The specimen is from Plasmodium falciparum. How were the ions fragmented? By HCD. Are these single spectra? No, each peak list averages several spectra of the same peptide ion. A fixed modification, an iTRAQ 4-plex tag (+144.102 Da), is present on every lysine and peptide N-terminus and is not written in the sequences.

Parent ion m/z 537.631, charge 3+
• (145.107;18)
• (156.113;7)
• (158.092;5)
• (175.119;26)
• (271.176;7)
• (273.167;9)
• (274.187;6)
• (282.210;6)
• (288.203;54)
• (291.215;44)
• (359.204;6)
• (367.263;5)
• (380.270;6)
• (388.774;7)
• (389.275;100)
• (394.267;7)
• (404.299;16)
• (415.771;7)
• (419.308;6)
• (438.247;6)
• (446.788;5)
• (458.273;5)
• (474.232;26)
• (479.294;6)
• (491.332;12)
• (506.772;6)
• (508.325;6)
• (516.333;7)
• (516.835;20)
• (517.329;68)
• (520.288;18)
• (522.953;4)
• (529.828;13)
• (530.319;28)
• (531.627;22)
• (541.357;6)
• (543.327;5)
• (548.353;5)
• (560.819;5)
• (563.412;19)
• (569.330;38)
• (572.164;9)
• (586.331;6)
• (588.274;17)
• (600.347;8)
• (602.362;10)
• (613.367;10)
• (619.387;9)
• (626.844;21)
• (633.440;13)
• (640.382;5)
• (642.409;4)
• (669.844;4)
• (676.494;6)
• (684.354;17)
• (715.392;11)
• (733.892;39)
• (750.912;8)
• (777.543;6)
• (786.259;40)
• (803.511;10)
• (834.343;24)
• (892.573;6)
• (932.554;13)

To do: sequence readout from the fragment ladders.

The neutral mass of the precursor (m/z 537.631, 3+) is 1609.871 Da.

Reading the y ions from the C-terminus, with water plus a proton (19.018) as the start:
y1 291.215: +272.197 = K(+144.10)
y2 563.412: +272.197 = K(+144.10)
y3 676.494: +113.082 = L/I
y4 777.543: +101.049 = T
y5 892.573: +115.030 = D
Subtracting the last y ion from MH+: 718.31 = an unassigned stretch

Start at 1.007 (a proton) and follow the b series from the N-terminus:
b2 359.204: +358.197 = perhaps D + V, after taking off the terminal +144.10 (order unknown)
b3 474.232: +115.028 = D
b4 588.274: +114.042 = N
b6 834.343: +246.069 = perhaps D + M (order unknown)

Between the cleavages of b 588.274 and y 892.573, by the precursor mass: 131.04 = M

These steps get as far as [358.197]DNMDTLKK, leaving the gaps open. L stands for leucine or isoleucine, which have the same mass.

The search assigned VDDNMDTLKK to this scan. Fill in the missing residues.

[+144.1021]-VD accounts for the 358.197 gap (calc. 358.197).
Calculated mass 1609.871 Da; observed 1609.871 Da.

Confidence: 99%
Fragment ions:
intact tag	145.11
y1-NH3	274.19
y2 2+	282.21
y1	291.22
b2	359.20
y4-H2O 2+	380.27
y4 2+	389.28
y5 2+	446.79
b3	474.23
precursor-H2O 3+	531.63
y7-NH3 2+	560.82
y2	563.41
y7 2+	569.33
b4	588.27
DTLK internal	602.36
y8 2+	626.84
y3	676.49
y9 2+	684.35
y4	777.54
b6	834.34
y5	892.57